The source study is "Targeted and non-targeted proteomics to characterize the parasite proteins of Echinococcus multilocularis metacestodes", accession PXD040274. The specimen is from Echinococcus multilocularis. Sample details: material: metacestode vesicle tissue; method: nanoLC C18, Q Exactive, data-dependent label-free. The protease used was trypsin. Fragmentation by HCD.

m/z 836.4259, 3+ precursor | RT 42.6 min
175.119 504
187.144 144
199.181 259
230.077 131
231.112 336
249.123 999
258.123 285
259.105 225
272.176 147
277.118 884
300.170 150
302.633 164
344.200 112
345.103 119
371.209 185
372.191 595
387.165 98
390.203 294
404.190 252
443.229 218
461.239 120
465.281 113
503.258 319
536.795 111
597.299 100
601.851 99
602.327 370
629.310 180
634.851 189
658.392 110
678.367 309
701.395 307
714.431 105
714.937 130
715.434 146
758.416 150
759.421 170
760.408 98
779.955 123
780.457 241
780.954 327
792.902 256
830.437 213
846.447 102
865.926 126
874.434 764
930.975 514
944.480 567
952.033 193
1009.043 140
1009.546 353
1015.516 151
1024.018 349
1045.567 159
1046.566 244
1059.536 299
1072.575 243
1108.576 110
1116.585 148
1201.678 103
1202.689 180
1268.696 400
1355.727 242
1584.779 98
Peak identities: 249.123 a(2), 277.118 b(2), 874.434 y(15)++, 372.191 b(3)-H2O, 944.480 y(8), 930.975 y(16)++, 175.119 y(1), 1268.696 y(11), 602.327 y(5), 1024.018 y(17)++, 503.258 y(4), 678.367 y(12)++, 701.395 y(6), 1059.536 y(18)++, 390.203 b(3), 258.123 internal AW, 792.902 y(14)++, 404.190 y(3), 1072.575 y(9), 1355.727 y(12), 259.105 b(2)-H2O, 443.229 b(4)-H2O, 830.437 y(7), 634.851 y(11)++, 371.209 internal LAW, 629.310 b(5)-H2O, 300.170 internal WL, 272.176 internal WL-CO, 230.077 internal ND, 865.926 y(15)-NH3++, 461.239 b(4), 536.795 y(9)++, 760.408 b(6), 387.165 y(3)-NH3
Sequence: EFLAWLYNDSPVKNEVVVNDR, 0.99
Formula: C114H171N29O35
Intensity explained: 69%
Bond coverage: 16 of 20
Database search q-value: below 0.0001
From protein: alpha-L-fucosidase (A0A068Y6A2)
Species: Echinococcus multilocularis
Observed mass: 2506.256 Da
Residues the ladder does not order: E1-F2, N8-D9, P11-V12, N19-D20